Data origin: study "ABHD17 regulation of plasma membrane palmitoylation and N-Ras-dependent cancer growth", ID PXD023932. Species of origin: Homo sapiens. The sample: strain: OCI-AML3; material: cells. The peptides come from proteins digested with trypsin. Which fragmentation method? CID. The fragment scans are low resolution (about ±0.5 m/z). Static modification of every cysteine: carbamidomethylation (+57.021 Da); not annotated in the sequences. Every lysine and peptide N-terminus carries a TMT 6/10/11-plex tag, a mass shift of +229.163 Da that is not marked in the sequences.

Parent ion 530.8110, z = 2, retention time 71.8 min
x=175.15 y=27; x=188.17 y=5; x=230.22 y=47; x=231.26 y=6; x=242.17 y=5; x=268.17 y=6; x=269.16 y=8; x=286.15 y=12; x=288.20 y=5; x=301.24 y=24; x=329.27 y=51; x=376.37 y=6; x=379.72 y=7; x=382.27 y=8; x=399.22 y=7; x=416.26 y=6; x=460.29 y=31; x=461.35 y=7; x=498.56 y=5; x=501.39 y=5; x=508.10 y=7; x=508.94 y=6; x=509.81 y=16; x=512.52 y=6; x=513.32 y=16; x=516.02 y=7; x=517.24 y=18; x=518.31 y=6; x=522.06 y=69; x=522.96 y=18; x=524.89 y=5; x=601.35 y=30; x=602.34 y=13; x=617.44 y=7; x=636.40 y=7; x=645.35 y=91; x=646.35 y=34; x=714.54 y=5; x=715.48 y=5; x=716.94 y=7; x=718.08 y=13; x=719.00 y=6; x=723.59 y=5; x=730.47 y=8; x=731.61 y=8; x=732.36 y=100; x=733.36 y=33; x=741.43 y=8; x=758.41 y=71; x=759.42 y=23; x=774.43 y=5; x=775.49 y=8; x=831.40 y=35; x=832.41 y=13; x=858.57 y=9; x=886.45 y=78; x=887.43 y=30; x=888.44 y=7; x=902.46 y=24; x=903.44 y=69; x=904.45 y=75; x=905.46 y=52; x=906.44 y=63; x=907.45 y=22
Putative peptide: VMGQLQR, probability 99%
Modifications: only the fixed ones | Molecular formula: C42[13C]4H82N13[15N]O12S | Monoisotopic mass: 1059.6062 Da | Precursor mass error: +1.2 ppm | Backbone bonds with an ion: 6 of 6 | Protein's organism: Homo sapiens | Residues whose order the peaks leave open: none
Fragment matches:
m/z 175.15: y(1)
m/z 286.15: y(2)-NH3
m/z 301.24: a(1)
m/z 329.27: b(1)
m/z 399.22: y(3)-NH3
m/z 416.26: y(3)
m/z 460.29: b(2)
m/z 461.35: b(2) isotope
m/z 517.24: b(3)
m/z 518.31: b(3) isotope
m/z 522.06: parent-H2O^2
m/z 601.35: y(5)
m/z 602.34: y(5) isotope
m/z 617.44: a(4)
m/z 645.35: b(4)
m/z 646.35: b(4) isotope
m/z 730.47: a(5)
m/z 732.36: y(6)
m/z 733.36: y(6) isotope
m/z 741.43: b(5)-NH3
m/z 758.41: b(5)
m/z 759.42: b(5) isotope
m/z 886.45: b(6)
m/z 887.43: b(6) isotope